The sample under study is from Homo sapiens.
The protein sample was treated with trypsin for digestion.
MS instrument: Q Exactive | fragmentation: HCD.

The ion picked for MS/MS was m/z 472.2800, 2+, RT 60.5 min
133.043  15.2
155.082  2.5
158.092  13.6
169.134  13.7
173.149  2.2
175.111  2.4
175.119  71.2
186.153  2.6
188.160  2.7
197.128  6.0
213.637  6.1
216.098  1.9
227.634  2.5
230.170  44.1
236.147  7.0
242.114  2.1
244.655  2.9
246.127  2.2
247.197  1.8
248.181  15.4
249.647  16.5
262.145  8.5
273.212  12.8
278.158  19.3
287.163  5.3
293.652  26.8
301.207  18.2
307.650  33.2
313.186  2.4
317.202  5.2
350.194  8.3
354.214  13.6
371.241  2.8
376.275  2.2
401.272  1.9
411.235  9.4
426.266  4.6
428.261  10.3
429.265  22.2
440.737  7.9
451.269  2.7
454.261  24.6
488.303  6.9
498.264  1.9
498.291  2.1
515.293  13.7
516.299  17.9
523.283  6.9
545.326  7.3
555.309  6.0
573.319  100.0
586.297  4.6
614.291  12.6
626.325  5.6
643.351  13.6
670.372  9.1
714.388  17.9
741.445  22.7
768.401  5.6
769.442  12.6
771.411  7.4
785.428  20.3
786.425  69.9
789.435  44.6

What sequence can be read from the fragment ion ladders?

The precursor appears at m/z 472.2800 with charge 2+; its neutral mass is 942.545 Da.

The y series is read from the C-terminus and starts from water plus a proton (19.018):
y1 175.119: +156.101 = R
y3 371.241: +196.122 = a gap that may be P + V (this step gives no order)
y4 428.261: +57.020 = G
y5 515.293: +87.032 = S
y6 643.351: +128.058 = Q
Gap from the last y ion to MH+: 300.20 = A with the terminal +229.16

b series, read from the N-terminus, beginning at a proton (1.007):
b1 301.207: +300.200 = A with the terminal +229.16
b2 429.265: +128.058 = Q
b3 516.299: +87.034 = S
b4 573.319: +57.020 = G
b5 670.372: +97.053 = P
b6 769.442: +99.070 = V
Remainder from the last b ion to MH+ minus water: 156.10 = R

Assigned peptide (tmt)-AQSGPVR, theoretical mass 942.545 Da.

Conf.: 0.99
Ion assignments: y1 175.12, y3 371.24, y4 428.26, y5 515.29, y6 643.35, b1 301.21, b2 429.27, b3 516.30, b4 573.32, b5 670.37, b6 769.44, y1-NH3 158.09, y3-NH3 354.21, y4-NH3 411.24, y5-NH3 498.26, y6-NH3 626.33, b3-H2O 498.29, b4-H2O 555.31, a1 273.21, a2 401.27, a3 488.30, a4 545.33, a6 741.45, int(GP) 155.08, int(PV-CO) 169.13, int(PV) 197.13, int(QS) 216.10, int(SGP) 242.11, cleaved tag 230.17